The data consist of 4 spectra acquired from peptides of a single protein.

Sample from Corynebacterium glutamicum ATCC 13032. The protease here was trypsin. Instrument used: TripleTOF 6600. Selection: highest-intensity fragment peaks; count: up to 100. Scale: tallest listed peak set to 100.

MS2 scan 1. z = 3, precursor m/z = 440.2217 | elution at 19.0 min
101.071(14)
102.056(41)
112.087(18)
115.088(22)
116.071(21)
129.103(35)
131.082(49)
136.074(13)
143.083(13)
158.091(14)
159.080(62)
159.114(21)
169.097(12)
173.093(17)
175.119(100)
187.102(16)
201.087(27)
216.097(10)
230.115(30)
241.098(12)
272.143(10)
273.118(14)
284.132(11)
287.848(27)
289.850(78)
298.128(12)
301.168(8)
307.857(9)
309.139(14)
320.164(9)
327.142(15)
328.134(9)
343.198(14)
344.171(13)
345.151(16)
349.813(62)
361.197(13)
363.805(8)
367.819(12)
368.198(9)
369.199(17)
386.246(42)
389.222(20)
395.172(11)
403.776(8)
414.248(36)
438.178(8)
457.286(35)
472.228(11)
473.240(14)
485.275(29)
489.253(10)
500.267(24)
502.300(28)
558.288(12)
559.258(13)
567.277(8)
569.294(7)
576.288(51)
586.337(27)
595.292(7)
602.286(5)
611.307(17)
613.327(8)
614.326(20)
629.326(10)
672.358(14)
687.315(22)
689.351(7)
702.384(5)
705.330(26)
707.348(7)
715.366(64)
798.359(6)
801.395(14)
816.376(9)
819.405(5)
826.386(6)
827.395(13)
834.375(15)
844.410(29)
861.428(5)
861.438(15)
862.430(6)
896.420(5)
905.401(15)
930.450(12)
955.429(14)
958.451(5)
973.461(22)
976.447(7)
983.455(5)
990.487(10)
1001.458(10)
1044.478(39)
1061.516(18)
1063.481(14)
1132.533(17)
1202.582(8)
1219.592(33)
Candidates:
1. RVSAAEESQWR, secure
Peak identities:
m/z 101.071: immonium Q
m/z 102.056: immonium E
m/z 112.087: immonium R-NH3
m/z 158.091: y(1)-NH3
m/z 175.119: y(1)
m/z 230.115: internal SAA
m/z 344.171: y(2)-NH3
m/z 361.197: y(2)
m/z 414.248: b(4)
m/z 457.286: a(5)
m/z 472.228: y(3)-NH3
m/z 485.275: b(5)
m/z 489.253: y(3)
m/z 558.288: y(4)-H2O
m/z 559.258: y(4)-NH3
m/z 576.288: y(4)
m/z 614.326: b(6)
m/z 687.315: y(5)-H2O
m/z 705.330: y(5)
m/z 816.376: y(6)-H2O
m/z 834.375: y(6)
m/z 905.401: y(7)
m/z 958.451: b(9)
m/z 976.447: y(8)
m/z 1063.481: y(9)

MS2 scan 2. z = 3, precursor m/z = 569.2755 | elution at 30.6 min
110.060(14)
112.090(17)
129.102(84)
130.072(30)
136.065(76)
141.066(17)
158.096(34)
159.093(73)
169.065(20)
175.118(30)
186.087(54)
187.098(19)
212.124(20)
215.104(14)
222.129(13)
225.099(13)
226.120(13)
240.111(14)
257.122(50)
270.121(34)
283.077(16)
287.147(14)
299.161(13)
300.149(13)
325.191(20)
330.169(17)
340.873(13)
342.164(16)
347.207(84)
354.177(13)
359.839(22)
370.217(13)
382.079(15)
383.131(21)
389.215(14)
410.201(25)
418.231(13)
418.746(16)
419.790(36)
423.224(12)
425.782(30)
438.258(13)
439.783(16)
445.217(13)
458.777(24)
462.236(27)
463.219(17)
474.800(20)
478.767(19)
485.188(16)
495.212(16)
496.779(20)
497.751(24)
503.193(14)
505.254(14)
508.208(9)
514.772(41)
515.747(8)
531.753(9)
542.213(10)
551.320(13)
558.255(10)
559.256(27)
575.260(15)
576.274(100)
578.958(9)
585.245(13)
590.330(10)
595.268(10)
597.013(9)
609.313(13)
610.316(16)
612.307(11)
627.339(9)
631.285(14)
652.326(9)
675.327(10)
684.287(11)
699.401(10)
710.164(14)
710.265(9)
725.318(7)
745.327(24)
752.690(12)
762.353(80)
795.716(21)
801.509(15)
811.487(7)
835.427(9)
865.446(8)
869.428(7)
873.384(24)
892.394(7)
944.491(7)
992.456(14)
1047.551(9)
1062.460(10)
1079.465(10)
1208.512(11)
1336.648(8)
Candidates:
1. ANALKESTEWNDTAR, secure
Peak identities:
m/z 159.093: immonium W
m/z 175.118: y(1)
m/z 186.087: b(2)
m/z 257.122: b(3)
m/z 347.207: y(3)
m/z 462.236: y(4)
m/z 558.255: y(5)-H2O
m/z 559.256: y(5)-NH3
m/z 576.274: y(5)
m/z 610.316: b(6)-NH3
m/z 627.339: b(6)
m/z 745.327: y(6)-NH3
m/z 762.353: y(6)
m/z 873.384: y(7)-H2O
m/z 992.456: y(8)
m/z 1062.460: y(9)-NH3
m/z 1079.465: y(9)
m/z 1208.512: y(10)

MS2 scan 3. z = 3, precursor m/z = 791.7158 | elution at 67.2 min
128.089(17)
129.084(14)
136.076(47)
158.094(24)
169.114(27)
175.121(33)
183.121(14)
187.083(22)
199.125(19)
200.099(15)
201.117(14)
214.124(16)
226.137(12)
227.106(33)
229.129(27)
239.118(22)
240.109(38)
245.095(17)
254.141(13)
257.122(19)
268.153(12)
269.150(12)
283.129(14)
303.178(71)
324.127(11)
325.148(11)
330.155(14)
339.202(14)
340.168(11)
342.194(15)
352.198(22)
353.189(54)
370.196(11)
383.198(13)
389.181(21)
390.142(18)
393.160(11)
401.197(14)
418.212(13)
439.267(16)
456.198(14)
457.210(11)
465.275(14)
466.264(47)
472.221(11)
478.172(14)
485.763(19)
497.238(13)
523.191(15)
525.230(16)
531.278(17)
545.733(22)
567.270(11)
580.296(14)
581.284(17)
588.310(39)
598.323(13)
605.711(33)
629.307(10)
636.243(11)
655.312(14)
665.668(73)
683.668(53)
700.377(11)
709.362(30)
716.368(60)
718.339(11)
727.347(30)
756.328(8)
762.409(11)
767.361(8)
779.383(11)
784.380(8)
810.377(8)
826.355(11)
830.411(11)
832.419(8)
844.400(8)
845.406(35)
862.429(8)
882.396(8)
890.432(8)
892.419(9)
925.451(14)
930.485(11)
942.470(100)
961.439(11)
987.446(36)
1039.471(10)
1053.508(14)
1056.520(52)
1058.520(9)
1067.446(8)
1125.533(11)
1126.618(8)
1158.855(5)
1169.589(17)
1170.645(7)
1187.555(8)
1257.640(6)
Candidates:
1. QQLIDEYDAQINPEQGLDGAR, secure
Peak identities:
m/z 136.076: immonium Y
m/z 158.094: y(1)-NH3
m/z 175.121: y(1)
m/z 229.129: a(2)
m/z 239.118: b(2)-H2O
m/z 257.122: b(2)
m/z 303.178: y(3)
m/z 352.198: b(3)-H2O
m/z 353.189: b(3)-NH3
m/z 418.212: y(4)
m/z 465.275: b(4)-H2O
m/z 466.264: b(4)-NH3
m/z 581.284: b(5)-NH3
m/z 588.310: y(6)
m/z 598.323: b(5)
m/z 709.362: b(6)-H2O
m/z 716.368: y(7)
m/z 845.406: y(8)
m/z 862.429: a(7)
m/z 890.432: b(7)
m/z 925.451: y(9)-NH3
m/z 942.470: y(9)
m/z 987.446: b(8)-H2O
m/z 1039.471: y(10)-NH3
m/z 1056.520: y(10)
m/z 1169.589: y(11)

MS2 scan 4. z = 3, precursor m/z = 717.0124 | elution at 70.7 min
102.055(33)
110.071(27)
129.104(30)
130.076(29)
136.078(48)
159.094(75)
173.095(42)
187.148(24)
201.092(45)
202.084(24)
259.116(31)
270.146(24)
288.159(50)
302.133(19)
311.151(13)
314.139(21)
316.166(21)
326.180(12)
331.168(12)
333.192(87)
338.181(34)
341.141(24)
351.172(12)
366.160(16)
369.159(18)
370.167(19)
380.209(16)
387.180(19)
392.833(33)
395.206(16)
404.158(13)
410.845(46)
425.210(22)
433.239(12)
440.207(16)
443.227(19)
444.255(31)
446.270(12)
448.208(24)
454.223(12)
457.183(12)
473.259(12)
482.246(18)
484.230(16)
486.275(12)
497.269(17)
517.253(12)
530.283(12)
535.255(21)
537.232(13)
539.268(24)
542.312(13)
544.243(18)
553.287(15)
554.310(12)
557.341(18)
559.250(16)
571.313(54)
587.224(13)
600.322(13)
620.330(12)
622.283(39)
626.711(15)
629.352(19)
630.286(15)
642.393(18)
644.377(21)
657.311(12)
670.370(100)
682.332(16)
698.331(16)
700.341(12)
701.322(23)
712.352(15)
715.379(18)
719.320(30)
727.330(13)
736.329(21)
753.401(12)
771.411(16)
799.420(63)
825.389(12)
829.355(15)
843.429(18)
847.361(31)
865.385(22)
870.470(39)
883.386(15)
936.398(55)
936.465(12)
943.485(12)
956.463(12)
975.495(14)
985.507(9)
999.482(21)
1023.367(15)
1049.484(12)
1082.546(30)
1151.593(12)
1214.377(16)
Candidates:
1. KEELAVEAETLAENSSDWK, secure
Peak identities:
m/z 102.055: immonium E
m/z 129.104: y(1)-H2O
m/z 159.094: immonium W
m/z 302.133: internal AET
m/z 316.166: y(2)-NH3
m/z 333.192: y(2)
m/z 370.167: b(3)-NH3
m/z 387.180: b(3)
m/z 535.255: y(4)
m/z 553.287: b(5)-H2O
m/z 571.313: b(5)
m/z 622.283: y(5)
m/z 670.370: b(6)
m/z 736.329: y(6)
m/z 799.420: b(7)
m/z 825.389: y(15) 2+
m/z 847.361: y(7)-H2O
m/z 865.385: y(7)
m/z 870.470: b(8)
m/z 936.398: y(8)
m/z 999.482: b(9)
m/z 1049.484: y(9)
m/z 1082.546: b(10)-H2O

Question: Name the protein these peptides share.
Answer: DNA repair ATPase (cgR_1776, A0AB72VBL6).

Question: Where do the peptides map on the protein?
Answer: KEELAVEAETLAENSSDWK (173-191), ANALKESTEWNDTAR (258-272), QQLIDEYDAQINPEQGLDGAR (329-349), RVSAAEESQWR (383-393).

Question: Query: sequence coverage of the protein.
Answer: 15%, that is 66 of 453 residues.